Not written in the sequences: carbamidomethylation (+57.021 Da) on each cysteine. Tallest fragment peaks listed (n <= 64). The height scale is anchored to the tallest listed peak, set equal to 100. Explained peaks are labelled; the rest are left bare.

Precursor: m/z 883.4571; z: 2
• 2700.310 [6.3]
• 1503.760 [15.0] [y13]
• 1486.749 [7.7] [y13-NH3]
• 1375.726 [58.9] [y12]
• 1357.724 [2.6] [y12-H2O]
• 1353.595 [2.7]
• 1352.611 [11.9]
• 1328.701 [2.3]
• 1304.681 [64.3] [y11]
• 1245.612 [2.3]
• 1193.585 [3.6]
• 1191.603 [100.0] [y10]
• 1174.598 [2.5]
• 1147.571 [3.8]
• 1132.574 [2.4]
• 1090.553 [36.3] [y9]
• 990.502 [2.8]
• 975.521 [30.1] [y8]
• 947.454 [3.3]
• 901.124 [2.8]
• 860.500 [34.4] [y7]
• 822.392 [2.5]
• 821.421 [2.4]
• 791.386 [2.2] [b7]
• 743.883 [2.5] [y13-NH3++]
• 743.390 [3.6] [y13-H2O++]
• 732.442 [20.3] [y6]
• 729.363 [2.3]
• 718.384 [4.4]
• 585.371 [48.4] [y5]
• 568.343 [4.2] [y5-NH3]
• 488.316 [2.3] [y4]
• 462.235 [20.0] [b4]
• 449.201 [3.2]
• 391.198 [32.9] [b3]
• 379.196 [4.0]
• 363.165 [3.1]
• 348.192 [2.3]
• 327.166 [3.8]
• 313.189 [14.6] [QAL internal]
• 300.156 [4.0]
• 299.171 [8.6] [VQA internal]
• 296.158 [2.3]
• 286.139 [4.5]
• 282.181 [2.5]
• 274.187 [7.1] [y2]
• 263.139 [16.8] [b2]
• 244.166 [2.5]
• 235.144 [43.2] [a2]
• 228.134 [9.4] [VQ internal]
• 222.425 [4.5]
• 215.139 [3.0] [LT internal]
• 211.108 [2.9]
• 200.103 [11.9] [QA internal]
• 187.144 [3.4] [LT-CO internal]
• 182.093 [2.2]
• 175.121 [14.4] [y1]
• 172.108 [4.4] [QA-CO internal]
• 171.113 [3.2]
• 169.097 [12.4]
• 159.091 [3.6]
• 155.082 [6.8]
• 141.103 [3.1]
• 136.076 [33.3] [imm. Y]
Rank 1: YVQALTDDQFPTLVR, very high
Modifications: none | Calculated mass: 1764.9046 Da | Cleavages seen: 12 of 14 | Measured neutral mass: 1764.900 Da | Order not shown by the fragments: Y1-V2, T12-L13

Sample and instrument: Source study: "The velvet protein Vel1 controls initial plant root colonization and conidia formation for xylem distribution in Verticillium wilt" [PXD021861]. The sample was taken from Verticillium dahliae JR2. Recorded for this sample: strain: JR2; material: mycelium; medium: potato dextrose medium; time: 72 h growth; extract: GFP-Trap affinity pull-down. Digest: trypsin. Acquired on Q Exactive HF. Fragment m/z values are singly charged equivalents where a charge could be assigned, and as recorded otherwise.